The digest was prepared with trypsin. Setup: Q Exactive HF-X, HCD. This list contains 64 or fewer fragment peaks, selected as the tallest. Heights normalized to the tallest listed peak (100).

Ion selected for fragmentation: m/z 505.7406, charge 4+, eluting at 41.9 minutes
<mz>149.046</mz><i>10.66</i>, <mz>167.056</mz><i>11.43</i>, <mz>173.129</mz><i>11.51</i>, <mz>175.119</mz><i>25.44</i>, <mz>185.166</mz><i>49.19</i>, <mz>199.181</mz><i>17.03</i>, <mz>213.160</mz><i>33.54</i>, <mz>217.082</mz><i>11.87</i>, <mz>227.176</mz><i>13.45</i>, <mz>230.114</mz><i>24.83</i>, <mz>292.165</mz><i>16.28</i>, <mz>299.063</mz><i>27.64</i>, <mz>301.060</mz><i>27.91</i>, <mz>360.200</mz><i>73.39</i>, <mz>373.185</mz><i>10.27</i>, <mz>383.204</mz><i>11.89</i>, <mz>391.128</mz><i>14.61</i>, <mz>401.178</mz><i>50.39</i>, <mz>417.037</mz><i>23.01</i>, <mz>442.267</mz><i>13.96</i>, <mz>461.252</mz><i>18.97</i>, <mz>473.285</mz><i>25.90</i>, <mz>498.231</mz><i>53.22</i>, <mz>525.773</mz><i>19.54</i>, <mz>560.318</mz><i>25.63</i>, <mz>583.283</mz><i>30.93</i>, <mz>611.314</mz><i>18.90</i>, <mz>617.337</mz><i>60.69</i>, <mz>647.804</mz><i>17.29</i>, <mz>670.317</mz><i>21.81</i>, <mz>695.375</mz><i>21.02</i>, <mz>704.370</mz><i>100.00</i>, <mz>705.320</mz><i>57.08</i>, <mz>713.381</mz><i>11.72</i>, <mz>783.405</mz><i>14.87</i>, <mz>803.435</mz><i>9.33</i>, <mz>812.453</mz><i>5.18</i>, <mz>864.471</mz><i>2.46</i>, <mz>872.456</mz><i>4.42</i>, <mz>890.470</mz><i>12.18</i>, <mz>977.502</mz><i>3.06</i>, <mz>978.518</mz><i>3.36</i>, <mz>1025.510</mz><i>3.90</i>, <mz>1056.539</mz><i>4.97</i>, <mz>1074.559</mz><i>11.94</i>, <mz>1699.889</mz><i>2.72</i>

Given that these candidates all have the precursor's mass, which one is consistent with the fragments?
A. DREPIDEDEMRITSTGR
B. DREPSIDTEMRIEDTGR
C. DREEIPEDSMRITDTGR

(A)

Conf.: 0.99
Peaks accounted for: 175.119: y1, 373.185: a3, 383.204: int. REP, 401.178: b3, 461.252: y8^2, 498.231: b4, 525.773: y9^2, 583.283: y10^2, 611.314: b5, 647.804: y11^2, 705.320: y12^2